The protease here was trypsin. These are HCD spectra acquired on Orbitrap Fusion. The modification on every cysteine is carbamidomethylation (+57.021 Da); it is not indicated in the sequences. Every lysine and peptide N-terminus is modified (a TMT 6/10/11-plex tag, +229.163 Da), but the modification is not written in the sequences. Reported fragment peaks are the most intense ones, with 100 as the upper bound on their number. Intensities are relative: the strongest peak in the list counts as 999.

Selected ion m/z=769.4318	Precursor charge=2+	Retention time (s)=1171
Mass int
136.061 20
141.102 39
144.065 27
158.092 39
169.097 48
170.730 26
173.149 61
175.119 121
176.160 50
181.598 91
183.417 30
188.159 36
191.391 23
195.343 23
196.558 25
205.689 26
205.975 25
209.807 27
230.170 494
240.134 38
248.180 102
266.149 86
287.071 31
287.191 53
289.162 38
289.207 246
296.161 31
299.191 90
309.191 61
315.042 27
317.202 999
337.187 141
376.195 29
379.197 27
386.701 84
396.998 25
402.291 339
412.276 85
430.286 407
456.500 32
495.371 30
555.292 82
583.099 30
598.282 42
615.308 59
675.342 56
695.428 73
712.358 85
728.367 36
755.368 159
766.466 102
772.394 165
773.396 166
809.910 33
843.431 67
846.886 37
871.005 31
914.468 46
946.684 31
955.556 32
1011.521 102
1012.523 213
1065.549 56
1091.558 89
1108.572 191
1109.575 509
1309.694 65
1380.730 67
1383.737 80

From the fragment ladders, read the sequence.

The precursor ion at m/z 769.4318 carries charge 2+, so its neutral mass is 1536.849 Da.

The y series goes from the C-terminus, and its starting value is water plus a proton (19.018):
y1 175.119: +156.101 = R
y2 289.162: +114.043 = N
y3 376.195: +87.033 = S
y? 675.342: +299.147 = a gap consistent with L/I + W
y? 772.394: +97.052 = P
y? 843.431: +71.037 = A
y? 914.468: +71.037 = A
y? 1011.521: +97.053 = P
y? 1108.572: +97.051 = P
Going from the last y ion to the whole peptide (MH+): 429.28 = a gap consistent with L/I + S, or T + V, after taking off the terminal +229.16

b series read N-terminus first; origin at a proton (1.007):
b1 317.202: +316.195 = S with the terminal +229.16
b2 430.286: +113.084 = L/I
b? 695.428: +265.142 = residues left unassigned
b? 766.466: +71.038 = A

What the steps support is SLPPAAP[299.147 Da]SNR; they leave the rest open. Each L may be isoleucine.

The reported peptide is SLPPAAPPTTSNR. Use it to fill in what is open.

PTT weighs 299.148, for the gap of 299.147.
Peptide mass: 1536.846 Da (calculated).

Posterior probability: 99%
Fragment assignments: 141.10 is int PA-CO, 158.09 is y1-NH3+, 169.10 is int PA, 175.12 is y1+, 230.17 is intact tag, 240.13 is int PAA, 266.15 is int PPA, 289.16 is y2+, 289.21 is a1+, 296.16 is int PPT, 317.20 is b1+, 337.19 is int PPAA, 376.20 is y3+, 386.70 is y7++, 402.29 is a2+, 412.28 is b2-H2O+, 430.29 is b2+, 598.28 is int PPTTSN, 675.34 is y6+, 695.43 is b5+, 755.37 is y7-NH3+, 766.47 is b6+, 772.39 is y7+, 773.40 is y7+ iso1, 843.43 is y8+, 914.47 is y9+, 1011.52 is y10+, 1108.57 is y11+